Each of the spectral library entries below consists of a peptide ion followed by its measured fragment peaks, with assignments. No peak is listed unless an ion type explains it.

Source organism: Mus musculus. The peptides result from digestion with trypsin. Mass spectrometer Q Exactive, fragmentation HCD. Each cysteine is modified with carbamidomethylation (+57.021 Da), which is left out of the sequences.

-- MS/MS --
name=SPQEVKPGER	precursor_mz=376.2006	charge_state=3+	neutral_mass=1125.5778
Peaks
84.045	32 imm E-H2O
84.082	74 imm K-NH3
101.072	16 imm Q
102.056	6 imm E
112.088	5 imm R-NH3
157.098	29 a2
157.109	4 y1-H2O
158.093	5 y1-NH3
175.120	42 y1
185.092	6 b2
229.622	36 y4^2
284.126	5 int PGE
347.190	32 y9^3
355.164	17 int PQE
361.185	20 y3
398.719	7 y7-H2O^2
441.210	5 y4-NH3
458.236	100 y4
462.750	28 y8-H2O^2
463.242	31 y8-NH3^2
471.757	8 y8^2
520.279	4 y9^2
586.330	7 y5
685.403	6 y6
Assignment confidence: secure, 99%

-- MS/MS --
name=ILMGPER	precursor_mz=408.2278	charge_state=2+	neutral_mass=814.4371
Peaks
70.066	11 imm P
84.045	5 imm E-H2O
86.097	100 imm L/I
102.056	4 imm E
104.054	5 imm M
158.093	3 y1-NH3
175.119	14 y1
199.181	35 a2
227.176	11 b2
384.188	2 y3-NH3
401.216	2 y3
441.213	3 y4-NH3
458.237	13 y4
589.277	30 y5
702.360	4 y6
Assignment confidence: secure, 99%

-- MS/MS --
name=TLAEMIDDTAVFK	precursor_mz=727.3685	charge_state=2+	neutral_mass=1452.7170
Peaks
102.055	4 imm E
120.081	12 imm F
187.144	100 a2
201.086	14 int AE
215.139	40 b2
286.176	7 b3
294.181	5 y2
415.219	6 b4
680.361	5 y6
795.385	23 y7
908.470	18 y8
1039.504	15 y9
1168.552	7 y10
1239.583	20 y11
Assignment confidence: secure, 99%